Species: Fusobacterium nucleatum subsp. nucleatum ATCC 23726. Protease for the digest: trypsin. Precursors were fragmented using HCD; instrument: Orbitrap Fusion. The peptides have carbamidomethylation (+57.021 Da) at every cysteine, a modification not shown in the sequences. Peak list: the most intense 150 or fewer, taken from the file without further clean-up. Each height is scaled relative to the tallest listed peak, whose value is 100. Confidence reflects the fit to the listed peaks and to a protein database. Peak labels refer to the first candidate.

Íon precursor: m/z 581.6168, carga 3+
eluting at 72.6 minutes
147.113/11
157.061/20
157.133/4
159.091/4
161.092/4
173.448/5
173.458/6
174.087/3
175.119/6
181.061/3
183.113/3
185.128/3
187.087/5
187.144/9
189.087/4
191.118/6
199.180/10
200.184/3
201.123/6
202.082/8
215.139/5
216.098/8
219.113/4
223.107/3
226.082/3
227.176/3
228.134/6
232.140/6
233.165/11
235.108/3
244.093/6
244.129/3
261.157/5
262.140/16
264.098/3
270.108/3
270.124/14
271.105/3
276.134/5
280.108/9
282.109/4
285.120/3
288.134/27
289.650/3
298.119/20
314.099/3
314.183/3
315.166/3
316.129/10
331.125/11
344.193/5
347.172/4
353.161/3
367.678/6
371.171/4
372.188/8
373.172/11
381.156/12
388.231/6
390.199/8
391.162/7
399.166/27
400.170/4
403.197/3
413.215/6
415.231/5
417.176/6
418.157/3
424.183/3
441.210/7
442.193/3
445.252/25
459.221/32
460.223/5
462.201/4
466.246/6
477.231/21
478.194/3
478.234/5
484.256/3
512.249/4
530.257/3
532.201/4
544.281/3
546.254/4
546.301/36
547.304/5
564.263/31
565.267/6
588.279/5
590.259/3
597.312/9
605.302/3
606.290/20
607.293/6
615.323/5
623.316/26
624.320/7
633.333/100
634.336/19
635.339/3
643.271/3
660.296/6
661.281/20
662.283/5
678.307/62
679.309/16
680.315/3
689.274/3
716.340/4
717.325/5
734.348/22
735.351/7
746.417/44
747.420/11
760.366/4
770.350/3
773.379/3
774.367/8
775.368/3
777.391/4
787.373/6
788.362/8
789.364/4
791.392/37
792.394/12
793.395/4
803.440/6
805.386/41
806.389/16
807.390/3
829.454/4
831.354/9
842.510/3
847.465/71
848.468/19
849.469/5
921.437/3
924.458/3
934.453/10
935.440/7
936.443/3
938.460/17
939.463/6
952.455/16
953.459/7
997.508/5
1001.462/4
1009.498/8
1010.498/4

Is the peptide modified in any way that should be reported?
No, nothing to report.

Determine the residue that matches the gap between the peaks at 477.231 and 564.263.
For a gap of 87.032, the match is serine (S), with residue mass 87.032.

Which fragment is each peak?
y1 +K = 147.113, y2 +D = 262.140, y3 +Q = 390.199, y4 +S = 477.231, y5 +S = 564.263, y6 +N = 678.307, y7 +L = 791.392, y8 +F = 938.460, y9 +A = 1009.498, b3 +KSQ = 344.193, b4 +D = 459.221, b5 +F = 606.290, b6 +Q = 734.348, b6++ = 367.678, b7 +A = 805.386, b7++ = 403.197, b8 +F = 952.455, y2-H2O = 244.129, y3-H2O = 372.188, y3-NH3 = 373.172, y5-H2O = 546.254, y6-H2O = 660.296, y6-NH3 = 661.281, y7-H2O = 773.379, y7-NH3 = 774.367, y8-NH3 = 921.437, b4-H2O = 441.210, b4-NH3 = 442.193, b5-H2O = 588.279, b6-H2O = 716.340, b6-NH3 = 717.325, b7-H2O = 787.373, b7-NH3 = 788.362, a7 = 777.391, a8 = 924.458, internal-LNS = 315.166, internal-SQD = 331.125, internal-FQA = 347.172, internal-QDF = 391.162, internal-SSQD = 418.157, internal-DFQA = 462.201, internal-SQDF = 478.194, b4 isotope = 460.223, y4 isotope = 478.234, y5 isotope = 565.267, b5 isotope = 607.293, y6-NH3 isotope = 662.283, y6 isotope = 679.309, y6 2nd isotope = 680.315, b6 isotope = 735.351, b7-NH3 isotope = 789.364, y7 isotope = 792.394, y7 2nd isotope = 793.395, b7 isotope = 806.389, b7 2nd isotope = 807.390, y8 isotope = 939.463, b8 isotope = 953.459, y9 isotope = 1010.498

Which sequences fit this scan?
KSQDFQAFLNSSQDK (prob. 99%)
Likely interfering peptide: EWTLSTGGVGR, charge 2, m/z 581.80; its peaks: y1 = 175.119, y2 = 232.140, b2 = 316.129, y4 = 388.231, b3 = 417.176, y5 = 445.252, y6 = 546.301, y7 = 633.333, y8 = 746.417, b7 = 775.368, y9 = 847.465